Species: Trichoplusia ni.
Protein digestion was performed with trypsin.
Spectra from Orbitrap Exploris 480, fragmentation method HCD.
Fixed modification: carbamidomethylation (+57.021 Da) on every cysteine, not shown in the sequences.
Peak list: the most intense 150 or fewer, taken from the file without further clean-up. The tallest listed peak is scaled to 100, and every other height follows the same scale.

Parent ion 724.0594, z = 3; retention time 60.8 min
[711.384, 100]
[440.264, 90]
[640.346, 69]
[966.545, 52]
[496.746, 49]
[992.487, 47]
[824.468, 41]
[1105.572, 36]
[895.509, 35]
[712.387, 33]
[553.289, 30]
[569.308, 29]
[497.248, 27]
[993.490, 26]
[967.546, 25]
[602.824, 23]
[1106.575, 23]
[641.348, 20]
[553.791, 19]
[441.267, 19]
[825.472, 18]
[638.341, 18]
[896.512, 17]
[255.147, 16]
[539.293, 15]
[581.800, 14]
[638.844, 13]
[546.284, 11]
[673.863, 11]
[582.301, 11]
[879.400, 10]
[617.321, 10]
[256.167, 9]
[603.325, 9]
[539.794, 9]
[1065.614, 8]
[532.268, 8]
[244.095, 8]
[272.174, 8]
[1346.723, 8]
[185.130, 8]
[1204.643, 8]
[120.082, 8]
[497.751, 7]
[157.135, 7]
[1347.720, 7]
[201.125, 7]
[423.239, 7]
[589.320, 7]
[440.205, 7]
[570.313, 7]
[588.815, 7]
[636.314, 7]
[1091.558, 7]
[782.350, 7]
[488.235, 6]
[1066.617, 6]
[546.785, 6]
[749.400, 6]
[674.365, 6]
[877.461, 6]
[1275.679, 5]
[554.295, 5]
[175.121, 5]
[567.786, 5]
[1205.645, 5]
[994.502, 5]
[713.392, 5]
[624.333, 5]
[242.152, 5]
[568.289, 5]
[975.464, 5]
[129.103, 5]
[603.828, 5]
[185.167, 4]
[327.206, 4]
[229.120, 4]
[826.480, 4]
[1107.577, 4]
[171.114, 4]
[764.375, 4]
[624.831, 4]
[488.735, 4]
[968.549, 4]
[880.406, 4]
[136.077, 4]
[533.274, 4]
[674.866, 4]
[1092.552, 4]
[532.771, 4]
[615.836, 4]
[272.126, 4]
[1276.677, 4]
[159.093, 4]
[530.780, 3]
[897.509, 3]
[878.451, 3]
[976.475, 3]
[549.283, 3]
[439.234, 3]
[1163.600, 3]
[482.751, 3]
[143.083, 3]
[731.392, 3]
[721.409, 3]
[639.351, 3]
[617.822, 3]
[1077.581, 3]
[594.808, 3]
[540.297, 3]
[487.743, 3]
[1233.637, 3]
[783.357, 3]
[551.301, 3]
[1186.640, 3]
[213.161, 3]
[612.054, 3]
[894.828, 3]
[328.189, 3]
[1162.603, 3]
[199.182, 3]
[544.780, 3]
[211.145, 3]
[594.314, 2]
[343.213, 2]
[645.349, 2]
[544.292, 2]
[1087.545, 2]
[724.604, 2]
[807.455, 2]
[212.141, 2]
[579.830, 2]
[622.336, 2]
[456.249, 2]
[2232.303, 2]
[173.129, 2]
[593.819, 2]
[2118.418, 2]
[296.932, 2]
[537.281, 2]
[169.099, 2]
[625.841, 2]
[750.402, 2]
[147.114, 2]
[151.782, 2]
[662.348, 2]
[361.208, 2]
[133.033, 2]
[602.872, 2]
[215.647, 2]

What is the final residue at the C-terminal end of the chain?
R (arginine).

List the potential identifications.
LPHSNSLQDLVAALAAEPAPR
P(correct): 0.99

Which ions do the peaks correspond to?
143.08 [AA internal]; 157.14 [AL-CO internal]; 169.10 [PA internal]; 171.11 [VA internal]; 173.13 [SL-CO internal]; 175.12 [y1]; 185.13 [AL internal]; 185.17 [LV-CO internal]; 201.13 [SL internal]; 211.15 [b2]; 213.16 [LV internal]; 229.12 [DL internal]; 242.15 [LQ internal]; 244.10 [QD internal]; 255.15 [y2-NH3]; 256.17 [AAL internal]; 272.13 [AAE internal]; 272.17 [y2]; 327.21 [AALA internal]; 328.19 [DLV internal]; 343.21 [y3]; 423.24 [y4-NH3]; 439.23 [b8^2]; 440.26 [y4]; 441.27 [y4+i]; 456.25 [QDLV internal]; 487.74 [b9-H2O^2]; 488.24 [b9-NH3^2]; 488.74 [b9-NH3^2+i]; 496.75 [b9^2]; 497.25 [b9^2+i]; 497.75 [b9^2+2i]; 544.78 [b10-NH3^2]; 549.28 [b5]; 551.30 [y5-H2O]; 553.29 [b10^2]; 553.79 [b10^2+i]; 554.30 [b10^2+2i]; 569.31 [y5]; 570.31 [y5+i]; 593.82 [b11-H2O^2]; 594.31 [b11-NH3^2]; 602.82 [b11^2]; 603.33 [b11^2+i]; 603.83 [b11^2+2i]; 622.34 [y6-H2O]; 636.31 [b6]; 638.34 [b12^2]; 638.84 [b12^2+i]; 639.35 [b12^2+2i]; 640.35 [y6]; 641.35 [y6+i]; 673.86 [b13^2]; 674.37 [b13^2+i]; 674.87 [b13^2+2i]; 711.38 [y7]; 712.39 [y7+i]; 713.39 [y7+2i]; 721.41 [a7]; 731.39 [b7-H2O]; 749.40 [b7]; 750.40 [b7+i]; 824.47 [y8]; 825.47 [y8+i]; 826.48 [y8+2i]; 877.46 [b8]; 895.51 [y9]; 896.51 [y9+i]; 897.51 [y9+2i]; 966.55 [y10]; 967.55 [y10+i]; 968.55 [y10+2i]; 975.46 [b9-NH3]; 976.48 [b9-NH3+i]; 992.49 [b9]; 993.49 [b9+i]; 994.50 [b9+2i]; 1065.61 [y11]; 1066.62 [y11+i]; 1077.58 [a10]; 1105.57 [b10]; 1106.58 [b10+i]; 1107.58 [b10+2i]; 1186.64 [b11-H2O]; 1204.64 [b11]; 1205.65 [b11+i]; 1275.68 [b12]; 1276.68 [b12+i]; 1346.72 [b13]; 1347.72 [b13+i]

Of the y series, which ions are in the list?
y1, y2, y3, y4, y5, y6, y7, y8, y9, y10 and y11.

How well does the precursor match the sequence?
+1.0 ppm, based on a calculated m/z of 724.0587.

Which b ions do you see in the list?
b2, b5, b6, b7, b8, b9, b10, b11, b12 and b13.